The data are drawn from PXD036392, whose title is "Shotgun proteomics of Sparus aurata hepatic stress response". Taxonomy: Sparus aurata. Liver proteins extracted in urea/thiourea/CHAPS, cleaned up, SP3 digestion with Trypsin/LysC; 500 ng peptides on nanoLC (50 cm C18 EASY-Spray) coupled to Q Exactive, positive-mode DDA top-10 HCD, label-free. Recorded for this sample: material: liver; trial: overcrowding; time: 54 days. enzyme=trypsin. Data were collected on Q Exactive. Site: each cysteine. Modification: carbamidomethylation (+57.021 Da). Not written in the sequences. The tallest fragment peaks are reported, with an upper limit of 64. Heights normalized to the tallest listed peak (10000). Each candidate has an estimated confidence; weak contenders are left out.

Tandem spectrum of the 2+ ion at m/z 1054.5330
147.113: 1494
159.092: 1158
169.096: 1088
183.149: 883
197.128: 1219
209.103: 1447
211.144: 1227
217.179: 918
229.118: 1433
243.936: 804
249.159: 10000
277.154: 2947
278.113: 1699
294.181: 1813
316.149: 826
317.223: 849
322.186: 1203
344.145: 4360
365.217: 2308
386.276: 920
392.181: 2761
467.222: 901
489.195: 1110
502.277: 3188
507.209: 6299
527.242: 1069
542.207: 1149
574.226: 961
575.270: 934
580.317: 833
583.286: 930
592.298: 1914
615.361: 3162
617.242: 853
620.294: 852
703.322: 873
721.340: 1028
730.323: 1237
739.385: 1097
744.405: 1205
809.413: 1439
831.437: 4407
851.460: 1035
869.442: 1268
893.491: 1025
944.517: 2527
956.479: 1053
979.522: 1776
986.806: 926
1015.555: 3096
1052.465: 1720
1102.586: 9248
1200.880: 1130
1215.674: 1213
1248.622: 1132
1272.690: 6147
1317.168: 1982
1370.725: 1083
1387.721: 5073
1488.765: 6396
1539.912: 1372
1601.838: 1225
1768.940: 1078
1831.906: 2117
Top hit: YIDDLTN(+0.98)GLSALSELHAFK
How sure: very high
Mods: deamidation on N7
Precursor error: +1.9 ppm
Bonds covered: 17 of 18
Protein match: Hemoglobin subunit alpha-B-like (LOC115576217, A0A671UGD7)
Species: Sparus aurata
Measured neutral mass: 2107.051 Da
Stretches of unproven order: Y1-I2
Fragment ions: 147.113 y1 | 209.103 internal-HA | 229.118 internal-ID | 249.159 a2 | 277.154 b2 | 294.181 y2 | 322.186 internal-LHA | 344.145 internal-IDD | 365.217 y3 | 392.181 b3 | 467.222 internal-SELH | 489.195 b4-H2O | 502.277 y4 | 507.209 b4 | 592.298 a5 | 615.361 y5 | 620.294 b5 | 703.322 b6-H2O | 721.340 b6 | 744.405 y6 | 831.437 y7 | 944.517 y8 | 1015.555 y9 | 1102.586 y10 | 1215.674 y11 | 1272.690 y12 | 1387.721 y13 | 1488.765 y14 | 1601.838 y15 | 1831.906 y17